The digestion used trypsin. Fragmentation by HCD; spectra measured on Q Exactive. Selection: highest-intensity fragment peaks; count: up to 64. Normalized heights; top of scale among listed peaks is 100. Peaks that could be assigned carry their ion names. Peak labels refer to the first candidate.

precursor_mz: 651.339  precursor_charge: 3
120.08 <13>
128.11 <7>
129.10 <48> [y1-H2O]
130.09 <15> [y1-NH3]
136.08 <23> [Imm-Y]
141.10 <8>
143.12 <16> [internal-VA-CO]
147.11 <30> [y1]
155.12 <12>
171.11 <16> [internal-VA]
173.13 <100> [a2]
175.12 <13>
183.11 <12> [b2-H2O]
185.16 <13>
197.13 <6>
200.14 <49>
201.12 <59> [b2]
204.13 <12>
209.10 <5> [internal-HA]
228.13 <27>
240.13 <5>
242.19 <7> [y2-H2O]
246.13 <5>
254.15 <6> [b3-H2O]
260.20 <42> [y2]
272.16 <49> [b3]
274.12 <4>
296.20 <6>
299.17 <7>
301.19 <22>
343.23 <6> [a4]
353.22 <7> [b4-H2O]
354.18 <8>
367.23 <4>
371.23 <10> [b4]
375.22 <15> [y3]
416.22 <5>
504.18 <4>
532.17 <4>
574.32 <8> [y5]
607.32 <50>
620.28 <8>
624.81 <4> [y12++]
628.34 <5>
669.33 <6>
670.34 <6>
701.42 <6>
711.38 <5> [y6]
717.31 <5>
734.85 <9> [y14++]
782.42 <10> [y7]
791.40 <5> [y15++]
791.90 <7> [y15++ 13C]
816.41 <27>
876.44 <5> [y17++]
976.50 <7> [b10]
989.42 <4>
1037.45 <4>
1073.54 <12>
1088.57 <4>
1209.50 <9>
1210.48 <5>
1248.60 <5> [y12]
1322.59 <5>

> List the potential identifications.
TVAVLGYGSQGHAHAQN[Deamidated]LK (very high, 99%)